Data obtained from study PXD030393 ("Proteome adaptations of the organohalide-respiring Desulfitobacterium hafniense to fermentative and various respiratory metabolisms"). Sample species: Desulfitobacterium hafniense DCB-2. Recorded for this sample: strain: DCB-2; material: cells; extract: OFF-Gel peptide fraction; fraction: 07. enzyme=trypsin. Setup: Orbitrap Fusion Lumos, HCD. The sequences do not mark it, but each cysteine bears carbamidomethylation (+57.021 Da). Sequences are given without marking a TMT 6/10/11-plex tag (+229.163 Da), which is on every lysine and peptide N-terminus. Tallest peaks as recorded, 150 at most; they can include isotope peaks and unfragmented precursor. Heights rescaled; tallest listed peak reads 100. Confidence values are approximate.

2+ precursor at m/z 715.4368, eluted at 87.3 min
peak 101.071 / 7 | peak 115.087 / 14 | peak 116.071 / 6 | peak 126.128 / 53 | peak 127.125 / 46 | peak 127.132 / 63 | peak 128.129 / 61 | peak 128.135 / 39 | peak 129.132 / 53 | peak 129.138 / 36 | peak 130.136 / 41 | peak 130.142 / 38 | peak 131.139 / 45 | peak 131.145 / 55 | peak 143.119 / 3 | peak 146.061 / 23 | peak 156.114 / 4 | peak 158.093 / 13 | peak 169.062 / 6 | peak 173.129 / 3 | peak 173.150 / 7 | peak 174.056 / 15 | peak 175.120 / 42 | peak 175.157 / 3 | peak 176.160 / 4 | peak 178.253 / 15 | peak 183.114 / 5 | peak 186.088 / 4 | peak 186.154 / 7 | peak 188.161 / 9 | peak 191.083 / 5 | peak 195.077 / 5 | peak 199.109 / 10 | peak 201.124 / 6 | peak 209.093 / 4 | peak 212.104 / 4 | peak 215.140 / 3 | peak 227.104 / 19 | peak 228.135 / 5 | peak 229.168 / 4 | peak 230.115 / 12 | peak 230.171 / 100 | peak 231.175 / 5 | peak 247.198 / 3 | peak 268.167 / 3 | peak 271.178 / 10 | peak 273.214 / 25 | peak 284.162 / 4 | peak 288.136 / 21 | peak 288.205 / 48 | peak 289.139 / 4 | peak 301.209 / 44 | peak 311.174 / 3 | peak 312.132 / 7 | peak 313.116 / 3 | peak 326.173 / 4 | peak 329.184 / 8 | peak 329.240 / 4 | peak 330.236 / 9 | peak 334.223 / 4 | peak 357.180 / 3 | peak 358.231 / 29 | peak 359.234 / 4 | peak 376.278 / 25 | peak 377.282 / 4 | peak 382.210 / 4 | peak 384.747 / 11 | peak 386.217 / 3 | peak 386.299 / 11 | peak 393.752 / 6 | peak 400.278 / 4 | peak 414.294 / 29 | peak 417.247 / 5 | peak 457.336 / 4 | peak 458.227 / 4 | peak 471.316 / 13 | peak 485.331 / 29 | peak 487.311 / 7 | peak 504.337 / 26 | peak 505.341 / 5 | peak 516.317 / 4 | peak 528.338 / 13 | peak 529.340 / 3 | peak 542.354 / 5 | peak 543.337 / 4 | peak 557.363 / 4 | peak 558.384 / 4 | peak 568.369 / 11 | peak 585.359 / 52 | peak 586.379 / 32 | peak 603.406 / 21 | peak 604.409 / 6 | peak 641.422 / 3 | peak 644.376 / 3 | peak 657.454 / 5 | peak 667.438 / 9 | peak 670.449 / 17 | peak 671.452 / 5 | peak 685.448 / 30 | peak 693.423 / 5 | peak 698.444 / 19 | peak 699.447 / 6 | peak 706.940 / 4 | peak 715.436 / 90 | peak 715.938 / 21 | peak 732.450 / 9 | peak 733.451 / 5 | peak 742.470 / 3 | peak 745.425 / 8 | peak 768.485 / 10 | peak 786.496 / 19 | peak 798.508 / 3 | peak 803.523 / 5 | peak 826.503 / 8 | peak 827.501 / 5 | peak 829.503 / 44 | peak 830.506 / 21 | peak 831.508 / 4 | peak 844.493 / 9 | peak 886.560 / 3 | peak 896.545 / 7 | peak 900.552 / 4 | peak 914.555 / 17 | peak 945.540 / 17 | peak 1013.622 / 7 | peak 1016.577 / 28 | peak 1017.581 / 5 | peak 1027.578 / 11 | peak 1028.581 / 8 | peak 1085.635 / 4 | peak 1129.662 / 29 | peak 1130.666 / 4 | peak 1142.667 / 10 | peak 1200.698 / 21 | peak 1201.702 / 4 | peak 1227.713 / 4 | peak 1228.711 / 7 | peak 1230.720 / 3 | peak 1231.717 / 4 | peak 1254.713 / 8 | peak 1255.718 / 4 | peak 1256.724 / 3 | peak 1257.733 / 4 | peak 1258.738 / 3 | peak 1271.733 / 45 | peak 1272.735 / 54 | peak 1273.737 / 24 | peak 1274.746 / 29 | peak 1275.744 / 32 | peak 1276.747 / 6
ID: ALATVTQVELR (almost certain, 99%)
Modifications: only the fixed ones | Chemical formula: C60[13C]4H113N16[15N]O19 | Backbone bonds with an ion: 10 of 10 | Source protein: Transcriptional regulator, TetR family (Dhaf_4533, B8FWN6) | Protein positions: 100-110 | Organism: Desulfitobacterium hafniense | Precursor neutral mass: 1428.859 Da
Fragment annotation: 101.071 Imm-Q; 126.128 tag reporter; 127.125 tag reporter; 127.132 tag reporter; 128.129 tag reporter; 128.135 tag reporter; 129.132 tag reporter; 129.138 tag reporter; 130.136 tag reporter; 130.142 tag reporter; 131.139 tag reporter; 131.145 tag reporter; 158.093 y1-NH3; 175.120 y1; 230.171 cleaved tag; 231.175 cleaved tag iso1; 271.178 y2-NH3; 273.214 a1; 288.205 y2; 301.209 b1; 311.174 VTQ-H2O internal; 329.184 VTQ internal; 357.180 QVE internal; 386.299 a2; 414.294 b2; 417.247 y3; 457.336 a3; 458.227 TQVE internal; 485.331 b3; 516.317 y4; 558.384 a4; 568.369 b4-H2O; 586.379 b4; 644.376 y5; 657.454 a5; 667.438 b5-H2O; 685.448 b5; 715.436 precursor²⁺; 715.938 precursor²⁺ iso1; 745.425 y6; 768.485 b6-H2O; 786.496 b6; 844.493 y7; 886.560 a7; 896.545 b7-H2O; 914.555 b7; 945.540 y8; 1013.622 b8; 1016.577 y9; 1017.581 y9 iso1; 1129.662 y10; 1130.666 y10 iso1; 1142.667 b9